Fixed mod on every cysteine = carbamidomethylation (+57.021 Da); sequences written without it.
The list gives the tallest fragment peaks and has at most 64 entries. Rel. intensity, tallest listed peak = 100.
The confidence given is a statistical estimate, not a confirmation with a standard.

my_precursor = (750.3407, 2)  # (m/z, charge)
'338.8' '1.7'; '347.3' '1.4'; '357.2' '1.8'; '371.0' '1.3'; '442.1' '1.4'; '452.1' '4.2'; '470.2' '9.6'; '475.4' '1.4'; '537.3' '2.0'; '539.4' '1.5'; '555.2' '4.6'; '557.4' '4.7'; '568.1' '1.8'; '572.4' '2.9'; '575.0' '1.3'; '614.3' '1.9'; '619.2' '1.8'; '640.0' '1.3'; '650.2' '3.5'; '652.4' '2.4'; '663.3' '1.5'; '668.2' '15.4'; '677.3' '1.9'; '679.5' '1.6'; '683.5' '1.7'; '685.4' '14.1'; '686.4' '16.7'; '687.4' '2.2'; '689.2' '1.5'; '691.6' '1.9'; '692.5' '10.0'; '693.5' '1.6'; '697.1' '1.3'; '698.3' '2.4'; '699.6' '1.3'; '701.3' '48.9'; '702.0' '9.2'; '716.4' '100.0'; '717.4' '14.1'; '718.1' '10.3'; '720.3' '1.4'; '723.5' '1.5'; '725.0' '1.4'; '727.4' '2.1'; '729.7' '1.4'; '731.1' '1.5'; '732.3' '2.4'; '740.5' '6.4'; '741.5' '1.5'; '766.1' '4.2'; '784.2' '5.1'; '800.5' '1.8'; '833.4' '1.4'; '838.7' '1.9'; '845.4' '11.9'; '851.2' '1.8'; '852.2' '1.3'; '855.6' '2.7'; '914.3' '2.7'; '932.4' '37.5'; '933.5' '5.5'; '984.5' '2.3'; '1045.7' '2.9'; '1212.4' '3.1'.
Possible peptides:
#1 SSIS(+79.97)ISEPGSQTAR 0.80
#2 S(+79.97)SISISEPGSQTAR 0.10
#3 SS(+79.97)ISISEPGSQTAR 0.10
Peak identities for the leading candidate:
357.2: b4-H3PO4+
470.2: b5-H3PO4+
557.4: b6-H3PO4+
686.4: b7-H3PO4+
687.4: b7-H3PO4+ iso1
701.3: precursor-H3PO4++
716.4: y7+
717.4: y7+ iso1
766.1: b7-H2O+
784.2: b7+
845.4: y8+
914.3: y9-H2O+
932.4: y9+
933.5: y9+ iso1
1045.7: y10+
1212.4: y11+

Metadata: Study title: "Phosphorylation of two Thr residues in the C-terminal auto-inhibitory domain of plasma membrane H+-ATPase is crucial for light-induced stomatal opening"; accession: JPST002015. Organism of origin: Arabidopsis thaliana. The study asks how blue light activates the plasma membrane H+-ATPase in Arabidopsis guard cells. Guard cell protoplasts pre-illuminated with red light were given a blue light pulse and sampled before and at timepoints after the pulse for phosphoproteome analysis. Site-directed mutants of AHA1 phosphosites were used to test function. Guard cell protoplasts stopped with TCA; urea lysis, reduction/alkylation, Lys-C/trypsin digestion, phosphopeptide enrichment by HAMMOC (lactic acid-modified titania); nanoLC-MS/MS on C18, LTQ-Orbitrap, DDA top-10. Digestion protease: trypsin. Mass spectrometer used: LTQ Orbitrap. Fragment m/z values are accurate only to about 0.5.